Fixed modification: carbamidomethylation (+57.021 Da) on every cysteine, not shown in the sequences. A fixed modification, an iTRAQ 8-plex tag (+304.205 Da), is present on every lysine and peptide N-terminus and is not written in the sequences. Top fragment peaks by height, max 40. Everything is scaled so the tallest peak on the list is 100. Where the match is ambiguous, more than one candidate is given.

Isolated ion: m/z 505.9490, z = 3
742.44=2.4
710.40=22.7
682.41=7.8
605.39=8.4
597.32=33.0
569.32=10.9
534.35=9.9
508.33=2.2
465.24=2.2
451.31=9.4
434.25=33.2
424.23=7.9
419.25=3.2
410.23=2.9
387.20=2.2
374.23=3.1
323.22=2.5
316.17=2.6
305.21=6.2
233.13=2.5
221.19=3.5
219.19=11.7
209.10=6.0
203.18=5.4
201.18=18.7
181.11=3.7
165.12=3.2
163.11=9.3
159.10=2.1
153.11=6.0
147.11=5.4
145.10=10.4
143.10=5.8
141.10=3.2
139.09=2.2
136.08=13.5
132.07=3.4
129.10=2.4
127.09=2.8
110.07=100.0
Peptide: EYLHAM(ox)K, probability 0.90
Calculated monoisotopic mass: 1514.8377 Da; Intensity explained: 68%; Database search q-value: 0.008; From protein: Melanotransferrin (MELTF, A0A452FXA4); Residues whose order the peaks leave open: A5-M6
Peak labels:
110.07: imm. H
136.08: imm. Y
181.11: internal HA-CO
209.10: internal HA
424.23: b4++
434.25: b1+
451.31: y1+
534.35: y2-CH4SO+
569.32: a2+
597.32: b2+
605.39: y3-CH4SO+
682.41: a3+
710.40: b3+

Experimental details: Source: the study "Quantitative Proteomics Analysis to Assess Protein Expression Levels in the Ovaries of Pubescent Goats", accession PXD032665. The material is from Capra hircus. The sample: strain: Anhui white goat; material: ovary; itraq mix: prepubertal and pubertal ovaries. For digestion, trypsin was used. Instrument = Q Exactive HF.